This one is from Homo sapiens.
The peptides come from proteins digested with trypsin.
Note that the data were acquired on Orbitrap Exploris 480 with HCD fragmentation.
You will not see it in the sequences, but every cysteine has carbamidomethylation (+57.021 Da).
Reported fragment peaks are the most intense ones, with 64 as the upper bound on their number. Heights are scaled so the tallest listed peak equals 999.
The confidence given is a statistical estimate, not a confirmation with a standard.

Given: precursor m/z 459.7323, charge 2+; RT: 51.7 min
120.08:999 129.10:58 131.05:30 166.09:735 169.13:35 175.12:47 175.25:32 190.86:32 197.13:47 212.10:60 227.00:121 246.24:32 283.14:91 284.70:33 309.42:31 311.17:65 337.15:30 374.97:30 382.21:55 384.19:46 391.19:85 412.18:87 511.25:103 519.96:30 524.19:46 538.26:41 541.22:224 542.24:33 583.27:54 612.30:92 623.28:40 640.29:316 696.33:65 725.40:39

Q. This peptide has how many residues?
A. 8 residues in total.

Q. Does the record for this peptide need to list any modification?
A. No, there is none to report.

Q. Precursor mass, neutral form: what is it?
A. Take the m/z, subtract 1.00728, multiply what remains by 2, and you get 917.450 Da.

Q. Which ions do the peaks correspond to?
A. y1 166.09; b2 197.13; b3 311.17; b4 382.21; b5 511.25; b6 640.29; b6-NH3 623.28; a2 169.13; a6 612.30; internal-PN 212.10; internal-PNA 283.14; internal-PNAE 412.18; internal-PNAEE 541.22; immonium F 120.08

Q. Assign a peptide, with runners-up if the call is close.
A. VPNAEEIF 99%

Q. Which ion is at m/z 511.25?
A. The ion observed at m/z 511.25 is b5. It represents the first 5 residues (VPNAE), charge 1+.

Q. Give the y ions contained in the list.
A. y1.